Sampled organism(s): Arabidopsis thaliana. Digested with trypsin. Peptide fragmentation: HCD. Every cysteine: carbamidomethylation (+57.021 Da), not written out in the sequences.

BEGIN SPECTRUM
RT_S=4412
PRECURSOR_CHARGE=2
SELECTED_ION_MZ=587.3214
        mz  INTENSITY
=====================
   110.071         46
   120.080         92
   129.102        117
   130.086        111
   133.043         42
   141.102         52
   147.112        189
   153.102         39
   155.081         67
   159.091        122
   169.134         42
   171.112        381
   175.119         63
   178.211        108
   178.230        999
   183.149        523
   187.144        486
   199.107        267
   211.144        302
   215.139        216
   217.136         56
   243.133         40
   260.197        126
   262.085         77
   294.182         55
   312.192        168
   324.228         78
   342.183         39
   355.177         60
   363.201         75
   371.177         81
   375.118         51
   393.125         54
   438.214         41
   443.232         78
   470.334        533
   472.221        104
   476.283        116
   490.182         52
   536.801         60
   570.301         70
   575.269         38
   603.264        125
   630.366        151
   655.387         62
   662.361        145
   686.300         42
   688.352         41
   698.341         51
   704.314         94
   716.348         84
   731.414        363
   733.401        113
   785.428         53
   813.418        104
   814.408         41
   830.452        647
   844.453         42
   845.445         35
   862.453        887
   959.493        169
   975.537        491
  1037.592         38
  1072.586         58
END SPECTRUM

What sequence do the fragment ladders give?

With m/z 587.3214 and charge 2+, the precursor has a neutral mass of 1172.628 Da.

y series, read from the C-terminus, starting from water plus a proton (19.018):
y1 147.112: +128.094 = K
y2 260.197: +113.085 = L/I
y4 470.334: +210.137 = a gap that could be L/I + P
y5 630.366: +160.032 = C(+57.02)
y6 731.414: +101.048 = T
y7 862.453: +131.039 = M
y8 975.537: +113.084 = L/I
y9 1072.586: +97.049 = P
Remainder from the last y ion to MH+: 101.05 = T

b series from the N-terminal end, starting value H+ (1.007):
b2 199.107: +198.100 = a gap that could be P + T
b3 312.192: +113.085 = L/I
b4 443.232: +131.040 = M
b6 704.314: +261.082 = a gap that could be C(+57.02) + T, or M(+15.99) + N

Sequence with mass gaps: TPLMTC[210.137 Da]LK. L stands for leucine or isoleucine, which have the same mass.

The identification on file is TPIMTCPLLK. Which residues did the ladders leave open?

Gap 210.137 -> PL (210.137)
The peptide's calculated mass is 1172.630 Da.

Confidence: 0.99
Fragment assignments:
129.10	y1-H2O
130.09	y1-NH3
133.04	imm(C(cam))
147.11	y1
171.11	a2
183.15	internal-PI-CO
199.11	b2
211.14	internal-PI
260.20	y2
262.09	internal-TC
294.18	b3-H2O
312.19	b3
324.23	internal-PLL
342.18	internal-PIM
371.18	internal-CPL
375.12	internal-MTC-H2O
393.13	internal-MTC
443.23	b4
470.33	y4
472.22	internal-TCPL
490.18	internal-MTCP
536.80	y9 2+
603.26	internal-PIMTC
630.37	y5
686.30	b6-H2O
704.31	b6
731.41	y6
862.45	y7
975.54	y8
1072.59	y9